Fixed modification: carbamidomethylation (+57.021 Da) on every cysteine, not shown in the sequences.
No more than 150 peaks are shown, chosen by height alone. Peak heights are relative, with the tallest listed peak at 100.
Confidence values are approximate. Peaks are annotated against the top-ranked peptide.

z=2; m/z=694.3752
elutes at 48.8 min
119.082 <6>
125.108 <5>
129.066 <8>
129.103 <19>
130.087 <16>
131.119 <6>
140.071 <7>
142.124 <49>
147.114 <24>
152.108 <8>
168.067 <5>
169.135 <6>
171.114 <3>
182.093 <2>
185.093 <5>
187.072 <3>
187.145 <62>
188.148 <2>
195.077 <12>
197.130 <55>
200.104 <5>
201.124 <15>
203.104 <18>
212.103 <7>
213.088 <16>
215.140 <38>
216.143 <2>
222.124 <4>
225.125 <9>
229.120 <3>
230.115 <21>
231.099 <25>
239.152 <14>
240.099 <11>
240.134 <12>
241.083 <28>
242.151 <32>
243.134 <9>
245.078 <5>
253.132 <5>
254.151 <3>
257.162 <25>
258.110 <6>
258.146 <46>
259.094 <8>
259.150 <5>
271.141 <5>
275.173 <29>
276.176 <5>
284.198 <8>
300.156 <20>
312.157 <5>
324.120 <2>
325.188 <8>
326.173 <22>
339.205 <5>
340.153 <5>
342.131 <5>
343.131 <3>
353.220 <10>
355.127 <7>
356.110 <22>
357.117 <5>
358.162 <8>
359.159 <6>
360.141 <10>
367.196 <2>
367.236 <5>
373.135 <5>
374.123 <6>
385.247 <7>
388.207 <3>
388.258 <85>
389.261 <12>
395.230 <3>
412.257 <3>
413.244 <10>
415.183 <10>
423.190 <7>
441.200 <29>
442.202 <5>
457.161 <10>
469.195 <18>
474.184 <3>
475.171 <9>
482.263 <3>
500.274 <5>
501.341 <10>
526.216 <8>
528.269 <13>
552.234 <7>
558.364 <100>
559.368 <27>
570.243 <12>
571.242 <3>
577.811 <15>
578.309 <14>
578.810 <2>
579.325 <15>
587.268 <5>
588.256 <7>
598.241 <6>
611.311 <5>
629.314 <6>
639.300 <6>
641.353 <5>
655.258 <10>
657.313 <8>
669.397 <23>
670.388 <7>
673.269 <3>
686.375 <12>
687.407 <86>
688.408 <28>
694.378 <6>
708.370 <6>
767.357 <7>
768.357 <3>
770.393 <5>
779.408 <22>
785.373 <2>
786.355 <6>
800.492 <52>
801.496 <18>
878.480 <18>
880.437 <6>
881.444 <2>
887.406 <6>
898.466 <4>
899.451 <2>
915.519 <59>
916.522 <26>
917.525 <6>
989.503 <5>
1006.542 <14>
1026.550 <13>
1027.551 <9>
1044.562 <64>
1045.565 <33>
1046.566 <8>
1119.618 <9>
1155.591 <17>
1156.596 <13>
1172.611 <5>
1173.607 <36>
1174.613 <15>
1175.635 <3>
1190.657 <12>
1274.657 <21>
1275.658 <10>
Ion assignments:
| m/z | ion |
|---|---|
| 147.114 | y1 +K |
| 275.173 | y2 +Q |
| 388.258 | y3 +L |
| 501.341 | y4 +I |
| 558.364 | y5 +G |
| 687.407 | y6 +E |
| 800.492 | y7 +I |
| 915.519 | y8 +D |
| 1044.562 | y9 +E |
| 1173.607 | y10 +Q[+0.9840] |
| 1274.657 | y11 +T |
| 215.140 | b2 +IT |
| 588.256 | b5 +Q[+0.9840]ED |
| 887.406 | b8 +IEG |
| 129.103 | y1-H2O |
| 130.087 | y1-NH3 |
| 257.162 | y2-H2O |
| 258.146 | y2-NH3 |
| 669.397 | y6-H2O |
| 670.388 | y6-NH3 |
| 1026.550 | y9-H2O |
| 1155.591 | y10-H2O |
| 629.314 | y11-NH3++ |
| 197.130 | b2-H2O |
| 326.173 | b3-H2O |
| 570.243 | b5-H2O |
| 187.145 | a2 |
| 694.378 | prec++ |
| 171.114 | internal-GI |
| 187.072 | internal-EG |
| 201.124 | internal-DI-CO |
| 203.104 | internal-TQ[+0.9840]-CO |
| 213.088 | internal-TQ[+0.9840]-H2O |
| 225.125 | internal-IE-H2O |
| 229.120 | internal-DI |
| 231.099 | internal-TQ[+0.9840] |
| 241.083 | internal-Q[+0.9840]E-H2O |
| 242.151 | internal-LQ |
| 243.134 | internal-IE |
| 245.078 | internal-ED |
| 259.094 | internal-Q[+0.9840]E |
| 284.198 | internal-GIL |
| 300.156 | internal-IEG |
| 340.153 | internal-EDI-H2O |
| 342.131 | internal-TQ[+0.9840]E-H2O |
| 356.110 | internal-Q[+0.9840]ED-H2O |
| 358.162 | internal-EDI |
| 360.141 | internal-TQ[+0.9840]E |
| 374.123 | internal-Q[+0.9840]ED |
| 412.257 | internal-GILQ |
| 413.244 | internal-IEGI |
| 415.183 | internal-DIEG |
| 475.171 | internal-TQ[+0.9840]ED |
| 188.148 | a2 iso1 |
| 216.143 | b2 iso1 |
| 259.150 | y2-NH3 iso1 |
| 276.176 | y2 iso1 |
| 357.117 | internal-Q[+0.9840]ED-H2O iso1 |
| 389.261 | y3 iso1 |
| 559.368 | y5 iso1 |
| 571.242 | b5-H2O iso1 |
| 688.408 | y6 iso1 |
| 801.496 | y7 iso1 |
| 916.522 | y8 iso1 |
| 917.525 | y8 iso2 |
| 1027.551 | y9-H2O iso1 |
| 1045.565 | y9 iso1 |
| 1046.566 | y9 iso2 |
| 1156.596 | y10-H2O iso1 |
| 1174.613 | y10 iso1 |
| 1275.658 | y11 iso1 |
Proposed peptides:
* ITQ[+0.9840]EDIEGILQK	99%
PTMs: deamidation on Q3
Calculated monoisotopic mass: 1386.7242 Da
Precursor mass error: +8.4 ppm
Bonds covered: 11 of 11
Taxon: Homo sapiens
Precursor neutral mass: 1386.736 Da
Order taken from the database: none

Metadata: Derived from Homo sapiens. The digesting enzyme was trypsin. Fragmentation | HCD.